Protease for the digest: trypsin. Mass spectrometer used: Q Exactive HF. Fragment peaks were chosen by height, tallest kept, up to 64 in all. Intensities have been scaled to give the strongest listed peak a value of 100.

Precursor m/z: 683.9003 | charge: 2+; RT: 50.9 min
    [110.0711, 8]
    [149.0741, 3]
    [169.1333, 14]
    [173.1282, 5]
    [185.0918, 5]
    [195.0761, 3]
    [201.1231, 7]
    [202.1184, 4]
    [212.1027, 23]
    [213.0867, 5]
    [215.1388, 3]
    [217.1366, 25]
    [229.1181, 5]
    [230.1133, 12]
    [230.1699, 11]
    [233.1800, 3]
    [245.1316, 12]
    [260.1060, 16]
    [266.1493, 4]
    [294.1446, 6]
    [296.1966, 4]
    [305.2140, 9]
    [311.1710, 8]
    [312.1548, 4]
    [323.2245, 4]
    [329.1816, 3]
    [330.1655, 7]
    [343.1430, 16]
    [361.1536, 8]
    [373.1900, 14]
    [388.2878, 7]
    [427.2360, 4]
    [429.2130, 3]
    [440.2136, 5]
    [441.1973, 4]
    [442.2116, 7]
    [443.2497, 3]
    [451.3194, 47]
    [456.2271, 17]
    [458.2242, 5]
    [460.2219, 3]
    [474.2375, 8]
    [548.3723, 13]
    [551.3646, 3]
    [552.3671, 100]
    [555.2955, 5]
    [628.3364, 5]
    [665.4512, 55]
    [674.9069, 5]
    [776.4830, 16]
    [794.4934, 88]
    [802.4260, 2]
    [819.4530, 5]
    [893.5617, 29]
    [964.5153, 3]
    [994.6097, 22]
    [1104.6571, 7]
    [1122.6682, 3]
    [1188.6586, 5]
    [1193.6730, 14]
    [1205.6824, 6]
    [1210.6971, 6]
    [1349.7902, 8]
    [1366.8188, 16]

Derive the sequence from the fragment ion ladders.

The precursor ion at m/z 683.9003 carries charge 2+, so its neutral mass is 1365.786 Da.

y series read C-terminus first; origin at water plus a proton (19.018):
y1 451.3194: +432.3016 = K(+304.21)
y2 552.3671: +101.0477 = T
y3 665.4512: +113.0841 = L/I
y4 794.4934: +129.0422 = E
y5 893.5617: +99.0683 = V
y6 994.6097: +101.0480 = T
y7 1122.6682: +128.0585 = Q
MH+ - last y ion: 244.13 = a gap consistent with F + P, or L/I + M

The b ions, taken from the N-terminus, build up from a proton (1.007):
b2 245.1316: +244.1243 = a gap consistent with F + P, or L/I + M
b3 373.1900: +128.0584 = Q
b4 474.2375: +101.0475 = T

These steps get as far as [244.1243 Da]QTVELTK[TMTpro], leaving the gaps open. Read L as L or I.

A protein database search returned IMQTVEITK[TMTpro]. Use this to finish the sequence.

- IM: calculated 244.125, observed 244.1243
Peptide mass: 1365.786 Da (calculated).

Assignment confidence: confident
Fragment matches:
mz,ion
173.1282,int TV-CO
201.1231,int TV
202.1184,int QT-CO
212.1027,int QT-H2O
215.1388,int IT
217.1366,a2+
229.1181,int VE
230.1133,int QT
245.1316,b2+
260.1060,int MQ
305.2140,tag ion
311.1710,int QTV-H2O
312.1548,int TVE-H2O
329.1816,int QTV
330.1655,int TVE
343.1430,int MQT-H2O
361.1536,int MQT
373.1900,b3+
443.2497,int TVEI
451.3194,y1+
456.2271,b4-H2O+
458.2242,int QTVE
460.2219,int MQTV
474.2375,b4+
552.3671,y2+
555.2955,b5-H2O+
665.4512,y3+
776.4830,y4-H2O+
794.4934,y4+
893.5617,y5+
994.6097,y6+
1104.6571,y7-H2O+
1122.6682,y7+